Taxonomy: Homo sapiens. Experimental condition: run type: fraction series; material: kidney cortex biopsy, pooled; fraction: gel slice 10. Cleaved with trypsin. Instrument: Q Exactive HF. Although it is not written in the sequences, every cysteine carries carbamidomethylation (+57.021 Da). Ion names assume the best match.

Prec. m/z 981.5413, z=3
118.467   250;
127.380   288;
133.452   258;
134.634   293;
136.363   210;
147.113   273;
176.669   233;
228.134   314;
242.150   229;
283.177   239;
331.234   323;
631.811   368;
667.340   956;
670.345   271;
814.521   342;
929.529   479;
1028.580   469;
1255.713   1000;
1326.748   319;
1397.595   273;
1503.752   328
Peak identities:
1255.713	y13
929.529	y9
1028.580	y10
631.811	b12^2
1503.752	b15
331.234	y3
1326.748	y14
228.134	b3
147.113	y1
242.150	internal LQ
Possible identities:
  VAGMLQSFQGKDVAAIAGGLVDAEALVALK (90%)
Mods: none; Elemental formula: C131H220N34O40S; Precursor mass error: +2.5 ppm; Share of listed intensity explained: 53%; Backbone bonds with an ion: 9 of 29; From protein: NADH-ubiquinone oxidoreductase 75 kDa subunit, mitochondrial (NDUFS1, P28331); Protein positions: 326-355; Protein's organism: Homo sapiens